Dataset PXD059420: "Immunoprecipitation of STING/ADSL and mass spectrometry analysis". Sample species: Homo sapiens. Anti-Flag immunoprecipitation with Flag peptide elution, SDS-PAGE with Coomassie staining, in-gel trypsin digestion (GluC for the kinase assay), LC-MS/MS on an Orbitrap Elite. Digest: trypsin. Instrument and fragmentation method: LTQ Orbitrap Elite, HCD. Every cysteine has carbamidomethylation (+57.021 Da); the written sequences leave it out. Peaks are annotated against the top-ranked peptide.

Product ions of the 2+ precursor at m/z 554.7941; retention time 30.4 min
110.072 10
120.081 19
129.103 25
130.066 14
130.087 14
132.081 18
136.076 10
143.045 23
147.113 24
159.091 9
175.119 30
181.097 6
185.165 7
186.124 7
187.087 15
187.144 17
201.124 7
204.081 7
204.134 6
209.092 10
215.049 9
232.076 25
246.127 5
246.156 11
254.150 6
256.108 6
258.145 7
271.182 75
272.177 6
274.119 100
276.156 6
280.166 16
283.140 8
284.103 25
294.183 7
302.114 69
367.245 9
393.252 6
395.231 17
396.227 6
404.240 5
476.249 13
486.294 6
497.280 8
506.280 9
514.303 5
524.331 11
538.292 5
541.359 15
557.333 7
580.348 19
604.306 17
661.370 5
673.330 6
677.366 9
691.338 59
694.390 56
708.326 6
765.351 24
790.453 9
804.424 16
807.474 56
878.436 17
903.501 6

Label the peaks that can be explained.
y1 +K 147.113, y2 +F 294.183, y3 +T 395.231, y5 +GK 580.348, y6 +N 694.390, y7 +L 807.474, y7²⁺ 404.240, y8²⁺ +W 497.280, b2 +DW 302.114, y1-H2O 129.103, y1-NH3 130.087, y6-NH3 677.366, y7-NH3 790.453, b2-H2O 284.103, a2 274.119, GK internal 186.124, imm F 120.081, imm W 159.091

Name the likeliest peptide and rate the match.
DWLNGKTFK (near certain, 99%)

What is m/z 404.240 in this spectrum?
That peak, m/z 404.240, is y7²⁺: the last 7 residues (LNGKTFK), charge 2+.

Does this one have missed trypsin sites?
1, namely after K6.

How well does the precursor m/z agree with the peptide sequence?
Compared with the calculated m/z (554.7929), the error amounts to +2.1 ppm.

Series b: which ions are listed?
b2.